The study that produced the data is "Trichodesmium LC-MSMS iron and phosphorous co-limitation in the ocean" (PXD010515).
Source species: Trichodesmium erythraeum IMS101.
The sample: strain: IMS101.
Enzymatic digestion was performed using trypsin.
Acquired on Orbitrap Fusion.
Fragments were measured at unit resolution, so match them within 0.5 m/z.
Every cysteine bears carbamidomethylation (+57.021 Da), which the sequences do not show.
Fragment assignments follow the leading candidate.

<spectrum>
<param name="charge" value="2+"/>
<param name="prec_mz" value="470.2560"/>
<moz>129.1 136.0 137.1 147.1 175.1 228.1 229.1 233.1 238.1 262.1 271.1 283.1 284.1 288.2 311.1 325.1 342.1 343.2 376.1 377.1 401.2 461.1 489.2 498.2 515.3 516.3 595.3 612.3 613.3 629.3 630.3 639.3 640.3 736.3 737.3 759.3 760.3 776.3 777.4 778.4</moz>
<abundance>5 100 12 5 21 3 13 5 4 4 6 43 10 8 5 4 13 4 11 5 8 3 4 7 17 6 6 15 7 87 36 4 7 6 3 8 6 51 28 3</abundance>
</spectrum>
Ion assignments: 175.1 = y(1) +R | 288.2 = y(2) +I | 401.2 = y(3) +L | 515.3 = y(4) +N | 629.3 = y(5) +N | 776.3 = y(6) +F | 311.1 = b(2) +YF | 271.1 = y(2)-NH3 | 498.2 = y(4)-NH3 | 612.3 = y(5)-NH3 | 759.3 = y(6)-NH3 | 283.1 = a(2) | 461.1 = precursor-H2O²⁺ | 516.3 = y(4) iso1 | 613.3 = y(5)-NH3 iso1 | 630.3 = y(5) iso1 | 777.4 = y(6) iso1
Best candidate: YFNNLIR (near certain, 99%)
Mods: none
Formula: C44H66N12O11
Monoisotopic mass: 938.4974 Da
Share of listed intensity explained: 60%
Observed mass: 938.497 Da
Order taken from the database: none